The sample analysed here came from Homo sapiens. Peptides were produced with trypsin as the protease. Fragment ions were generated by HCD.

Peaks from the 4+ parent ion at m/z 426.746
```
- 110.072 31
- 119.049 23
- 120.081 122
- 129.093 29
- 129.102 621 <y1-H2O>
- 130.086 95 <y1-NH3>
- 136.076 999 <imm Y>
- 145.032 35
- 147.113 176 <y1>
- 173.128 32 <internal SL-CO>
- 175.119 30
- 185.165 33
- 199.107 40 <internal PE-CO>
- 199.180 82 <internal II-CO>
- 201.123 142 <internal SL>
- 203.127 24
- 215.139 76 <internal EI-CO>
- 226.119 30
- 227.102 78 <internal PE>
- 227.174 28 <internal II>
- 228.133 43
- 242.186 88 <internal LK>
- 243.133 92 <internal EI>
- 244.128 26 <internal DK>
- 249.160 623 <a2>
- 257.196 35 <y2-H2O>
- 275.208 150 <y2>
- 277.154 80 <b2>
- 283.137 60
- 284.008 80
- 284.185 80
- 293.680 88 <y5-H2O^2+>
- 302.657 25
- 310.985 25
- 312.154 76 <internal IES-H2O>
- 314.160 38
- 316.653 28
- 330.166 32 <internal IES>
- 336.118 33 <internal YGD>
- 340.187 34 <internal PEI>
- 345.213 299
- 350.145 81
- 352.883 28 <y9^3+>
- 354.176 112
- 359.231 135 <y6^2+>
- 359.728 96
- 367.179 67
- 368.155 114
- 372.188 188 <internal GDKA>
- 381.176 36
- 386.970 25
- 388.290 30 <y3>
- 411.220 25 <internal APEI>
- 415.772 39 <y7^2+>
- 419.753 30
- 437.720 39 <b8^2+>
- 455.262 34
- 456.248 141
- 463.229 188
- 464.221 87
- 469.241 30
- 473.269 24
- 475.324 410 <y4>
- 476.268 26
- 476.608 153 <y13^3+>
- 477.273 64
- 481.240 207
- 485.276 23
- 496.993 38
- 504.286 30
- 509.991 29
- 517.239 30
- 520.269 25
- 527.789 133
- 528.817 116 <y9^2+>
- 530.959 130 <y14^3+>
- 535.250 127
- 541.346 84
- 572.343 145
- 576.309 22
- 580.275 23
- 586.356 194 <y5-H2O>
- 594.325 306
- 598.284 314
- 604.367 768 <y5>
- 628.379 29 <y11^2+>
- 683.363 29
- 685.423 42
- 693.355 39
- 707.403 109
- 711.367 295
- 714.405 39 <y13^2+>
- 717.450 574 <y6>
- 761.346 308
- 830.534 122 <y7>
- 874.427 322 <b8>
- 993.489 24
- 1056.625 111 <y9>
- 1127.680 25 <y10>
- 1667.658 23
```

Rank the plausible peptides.
IYGDKAPEIIESLKK (prob. 99%)

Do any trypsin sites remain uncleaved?
Missed sites: 2, after K5 and K14.

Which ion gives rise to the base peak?
The identity of the m/z 136.076 peak is imm Y: the immonium ion of tyrosine.

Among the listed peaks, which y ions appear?
y1, y2, y3, y4, y5, y6, y7, y9, y10, y11, y13 and y14.

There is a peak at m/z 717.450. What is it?
m/z 717.450 = y6; the last 6 residues (IESLKK), charge 1+.